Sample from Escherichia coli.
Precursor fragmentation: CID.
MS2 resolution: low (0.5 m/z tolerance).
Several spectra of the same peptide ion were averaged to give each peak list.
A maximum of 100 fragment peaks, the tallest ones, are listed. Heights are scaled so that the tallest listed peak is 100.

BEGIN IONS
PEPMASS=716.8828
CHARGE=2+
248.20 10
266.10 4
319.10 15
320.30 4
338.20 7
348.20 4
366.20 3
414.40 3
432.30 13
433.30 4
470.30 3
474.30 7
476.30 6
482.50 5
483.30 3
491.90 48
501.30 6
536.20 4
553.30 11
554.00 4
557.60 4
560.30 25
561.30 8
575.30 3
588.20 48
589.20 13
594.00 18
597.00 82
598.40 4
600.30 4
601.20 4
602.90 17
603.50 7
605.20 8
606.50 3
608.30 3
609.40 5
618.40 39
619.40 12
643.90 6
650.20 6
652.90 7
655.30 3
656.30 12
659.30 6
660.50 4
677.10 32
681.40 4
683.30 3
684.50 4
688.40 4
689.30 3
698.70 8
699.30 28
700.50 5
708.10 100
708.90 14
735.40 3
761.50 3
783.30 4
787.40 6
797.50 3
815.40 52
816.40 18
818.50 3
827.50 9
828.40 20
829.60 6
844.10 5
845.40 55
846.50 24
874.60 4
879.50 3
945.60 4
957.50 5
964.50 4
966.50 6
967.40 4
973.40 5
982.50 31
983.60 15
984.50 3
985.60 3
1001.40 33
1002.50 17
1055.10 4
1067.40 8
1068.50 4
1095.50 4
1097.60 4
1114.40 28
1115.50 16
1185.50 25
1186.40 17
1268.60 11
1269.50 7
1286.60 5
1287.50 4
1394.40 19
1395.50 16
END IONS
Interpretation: Q[-17.0265]EPLHQVWLATK (secure, 99%)
Modifications: cyclisation to pyroglutamate on Q1; Monoisotopic mass: 1431.7510 Da; Matched intensity: 68%; Backbone bonds with an ion: 9 of 11; Protein match: Iron-sulfur cluster assembly protein CyaY (cyaY, P27838); Protein positions: 54-65; Residues the ladder does not order: Q1-E2, Q6-V7
Assignments: 248.20 = y2; 319.10 = y3; 432.30 = y4; 618.40 = y5; 845.40 = y7; 982.50 = y8; 491.90 = y8^2; 1095.50 = y9; 597.00 = y10^2; 338.20 = b3; 588.20 = b5; 815.40 = b7; 1001.40 = b8; 1114.40 = b9; 1185.50 = b10; 1286.60 = b11; 600.30 = y5-H2O; 827.50 = y7-H2O; 828.40 = y7-NH3; 964.50 = y8-H2O; 1268.60 = b11-H2O; 560.30 = a5; 973.40 = a8; 699.30 = y6-H2O or b6-NH3; 708.10 = precursor-H2O^2; 433.30 = y4 isotope; 589.20 = b5 isotope; 619.40 = y5 isotope; 816.40 = b7 isotope; 829.60 = y7-NH3 isotope; 846.50 = y7 isotope; 983.60 = y8 isotope; 1002.50 = b8 isotope; 1115.50 = b9 isotope; 1186.40 = b10 isotope; 1287.50 = b11 isotope